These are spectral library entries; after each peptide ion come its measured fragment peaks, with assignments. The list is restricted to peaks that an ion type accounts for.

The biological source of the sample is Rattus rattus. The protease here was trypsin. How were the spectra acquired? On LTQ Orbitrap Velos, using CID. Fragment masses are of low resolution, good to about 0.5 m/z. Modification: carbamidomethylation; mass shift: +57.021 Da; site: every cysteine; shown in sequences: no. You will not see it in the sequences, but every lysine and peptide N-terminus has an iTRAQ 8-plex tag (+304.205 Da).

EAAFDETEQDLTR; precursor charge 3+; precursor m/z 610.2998
175.08=16 (y1)
276.17=35 (y2)
371.27=9 (y3-H2O)
389.37=19 (y3)
434.28=53 (b1)
484.31=7 (b6^2)
486.36=10 (y4-H2O)
504.27=54 (y4)
576.34=100 (b3)
577.41=25 (b3 isotope)
614.41=11 (y5-H2O)
632.37=55 (y5)
633.50=27 (y5 isotope)
720.89=17 (b10^2)
723.48=55 (b4)
724.45=11 (b4 isotope)
761.46=33 (y6)
777.54=19 (b11^2)
828.29=19 (b12^2)
838.51=24 (b5)
862.56=13 (y7)
967.56=20 (b6)
Confidence: near certain